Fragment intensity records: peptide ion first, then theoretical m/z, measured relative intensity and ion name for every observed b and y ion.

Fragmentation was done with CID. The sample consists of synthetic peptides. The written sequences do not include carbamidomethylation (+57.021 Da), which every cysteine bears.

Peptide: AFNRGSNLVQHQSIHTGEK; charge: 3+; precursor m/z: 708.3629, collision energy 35
276.155/2 "y2",
286.145/2 "y5++",
333.177/9 "y3",
386.203/2 "y7++",
430.722/9 "b8++",
434.225/22 "y4",
450.233/3 "y8++",
480.257/6 "b9++",
489.257/6 "b4",
518.762/25 "y9++",
544.286/5 "b10++",
546.278/3 "b5",
571.283/11 "y5",
582.791/5 "y10++",
612.815/34 "b11++",
632.326/5 "y11++",
633.310/14 "b6",
676.845/100 "b12++",
684.367/36 "y6",
688.868/20 "y12++",
720.361/8 "b13++",
745.889/3 "y13++",
747.353/12 "b7",
771.400/41 "y7",
776.903/16 "b14++",
789.405/3 "y14++",
817.916/8 "y15++",
845.432/42 "b15++",
860.437/34 "b8",
899.458/27 "y8",
924.467/6 "b17++",
952.988/8 "y17++",
959.506/47 "b9",
988.988/55 "b18++",
1026.522/2 "y18++",
1036.517/33 "y9",
1087.564/44 "b10",
1164.576/12 "y10",
1224.623/6 "b11"

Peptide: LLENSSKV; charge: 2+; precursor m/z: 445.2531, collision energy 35
227.175/35 "b2",
246.181/3 "y2",
332.169/1 "y6++",
333.213/4 "y3",
356.218/6 "b3",
386.714/11 "b7++",
388.711/2 "y7++",
420.245/5 "y4",
470.261/2 "b4",
534.288/17 "y5",
557.293/2 "b5",
644.325/5 "b6",
663.331/100 "y6",
772.420/18 "b7",
776.415/9 "y7"

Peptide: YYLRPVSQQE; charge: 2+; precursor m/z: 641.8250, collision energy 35
276.119/6 "y2",
327.134/9 "b2",
404.178/2 "y3",
422.220/2 "y7++",
440.218/3 "b3",
478.762/3 "y8++",
491.210/6 "y4",
504.269/5 "b8++",
560.293/72 "y9++",
568.298/100 "b9++",
590.278/3 "y5",
596.319/23 "b4",
687.331/16 "y6",
792.440/17 "b6",
843.432/9 "y7",
879.472/6 "b7",
956.516/8 "y8",
1007.531/11 "b8",
1119.579/2 "y9"

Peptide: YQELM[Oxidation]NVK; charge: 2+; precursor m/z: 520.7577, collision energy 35
246.181/1 "y2",
292.129/33 "b2",
360.224/4 "y3",
421.172/10 "b3",
439.226/8 "y7++",
507.260/10 "y4",
534.256/2 "b4",
620.344/21 "y5",
681.291/1 "b5",
749.386/100 "y6",
795.334/1 "b6",
877.445/4 "y7",
894.403/5 "b7"

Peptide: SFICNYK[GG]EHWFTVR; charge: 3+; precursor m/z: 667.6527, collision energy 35
235.108/29 "b2",
274.187/4 "y2",
348.192/8 "b3",
375.235/10 "y3",
423.224/8 "y6++",
487.746/10 "y7++",
508.222/4 "b4",
514.237/2 "b7++",
522.303/10 "y4",
608.815/15 "y8++",
622.265/4 "b5",
647.288/10 "b9++",
690.346/29 "y9++",
708.383/12 "y5",
740.327/8 "b10++",
747.368/35 "y10++",
785.329/4 "b6",
813.862/2 "b11++",
827.383/100 "y11++",
845.442/4 "y6",
864.385/4 "b12++",
883.925/77 "y12++",
974.484/4 "y7"

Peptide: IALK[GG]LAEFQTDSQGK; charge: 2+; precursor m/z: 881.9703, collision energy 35
298.213/8 "b3",
332.193/3 "y3",
419.225/26 "y4",
427.261/16 "b7++",
455.717/6 "y8++",
520.238/2 "y9++",
534.252/19 "y5",
540.350/43 "b4",
564.824/1 "b9++",
612.299/2 "y11++",
615.348/2 "b10++",
635.299/39 "y6",
653.434/50 "b5",
672.862/2 "b11++",
716.378/2 "b12++",
724.472/45 "b6",
733.368/47 "y12++",
763.358/33 "y7",
780.407/6 "b13++",
789.910/54 "y13++",
808.918/55 "b14++",
825.428/39 "y14++",
853.514/55 "b7",
910.427/68 "y8",
1000.583/26 "b8",
1039.469/61 "y9",
1110.506/100 "y10",
1128.641/21 "b9",
1223.590/81 "y11",
1229.689/13 "b10",
1344.716/19 "b11",
1431.748/5 "b12",
1465.728/4 "y12",
1559.806/11 "b13",
1616.828/3 "b14"

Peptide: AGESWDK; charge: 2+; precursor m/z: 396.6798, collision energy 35
129.066/29 "b2",
147.113/10 "y1",
258.108/18 "b3",
262.140/19 "y2",
332.650/15 "y5++",
345.140/9 "b4",
361.161/5 "y6++",
448.219/20 "y3",
531.220/100 "b5",
535.251/82 "y4",
646.247/23 "b6",
664.294/72 "y5",
721.315/44 "y6"